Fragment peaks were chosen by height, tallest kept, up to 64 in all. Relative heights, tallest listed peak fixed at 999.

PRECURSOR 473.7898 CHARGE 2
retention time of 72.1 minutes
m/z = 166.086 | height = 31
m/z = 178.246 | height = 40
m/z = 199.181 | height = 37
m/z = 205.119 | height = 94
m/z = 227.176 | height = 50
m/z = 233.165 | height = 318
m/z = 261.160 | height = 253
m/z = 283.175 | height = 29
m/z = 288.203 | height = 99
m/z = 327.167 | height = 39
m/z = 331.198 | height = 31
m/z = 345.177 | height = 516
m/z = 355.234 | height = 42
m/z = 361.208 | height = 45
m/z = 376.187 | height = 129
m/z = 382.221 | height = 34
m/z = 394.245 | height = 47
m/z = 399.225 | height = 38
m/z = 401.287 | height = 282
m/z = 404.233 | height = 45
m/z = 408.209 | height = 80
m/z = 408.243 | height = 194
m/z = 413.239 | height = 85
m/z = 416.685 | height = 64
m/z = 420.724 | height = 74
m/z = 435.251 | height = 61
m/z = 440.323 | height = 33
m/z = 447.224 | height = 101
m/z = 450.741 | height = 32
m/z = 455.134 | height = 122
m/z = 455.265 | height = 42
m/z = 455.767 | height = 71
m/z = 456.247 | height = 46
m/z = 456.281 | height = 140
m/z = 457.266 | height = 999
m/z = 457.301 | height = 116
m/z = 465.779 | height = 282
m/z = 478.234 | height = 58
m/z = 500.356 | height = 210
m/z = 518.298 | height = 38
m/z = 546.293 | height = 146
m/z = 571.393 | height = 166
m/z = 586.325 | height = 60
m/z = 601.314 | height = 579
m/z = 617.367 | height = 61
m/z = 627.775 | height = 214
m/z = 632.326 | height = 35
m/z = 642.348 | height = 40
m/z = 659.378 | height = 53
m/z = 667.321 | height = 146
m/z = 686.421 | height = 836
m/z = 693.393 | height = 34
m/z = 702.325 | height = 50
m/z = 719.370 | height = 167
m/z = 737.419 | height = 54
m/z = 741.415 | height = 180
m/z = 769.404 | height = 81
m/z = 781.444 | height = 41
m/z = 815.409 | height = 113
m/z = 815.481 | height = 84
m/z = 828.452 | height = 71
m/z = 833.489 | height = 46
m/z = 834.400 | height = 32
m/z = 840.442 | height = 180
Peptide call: LFDAVIRL
Estimated probability: 0.99
Mods: none; Formula: C45H75N11O11; Theoretical neutral mass: 945.5648 Da; Precursor mass error: +0.3 ppm; Intensity explained: 35%; Bond coverage: 7 of 7; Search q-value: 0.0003; Protein match: Protein timeless homolog (TIMELESS, Q9UNS1); Neutral mass: 945.565 Da
Identified fragments: 288.20 is y2 | 401.29 is y3 | 500.36 is y4 | 571.39 is y5 | 686.42 is y6 | 833.49 is y7 | 261.16 is b2 | 376.19 is b3 | 447.22 is b4 | 546.29 is b5 | 659.38 is b6 | 815.48 is b7 | 408.24 is b7++ | 233.17 is a2 | 518.30 is a5 | 399.23 is int(DAVI)

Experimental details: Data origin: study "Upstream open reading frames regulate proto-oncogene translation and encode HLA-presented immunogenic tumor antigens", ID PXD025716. Sample origin: Homo sapiens. Sample conditions: material: CD34-enriched hematopoietic progenitor cells from mobilized blood; clinical group: benign (no hematological malignancy); extract: HLA class I peptides (W6/32 immunoaffinity); method: nano-LC-MS/MS, Orbitrap Fusion Lumos, CID, positive. Enzyme field: none; sample not digested. Fragmented by CID.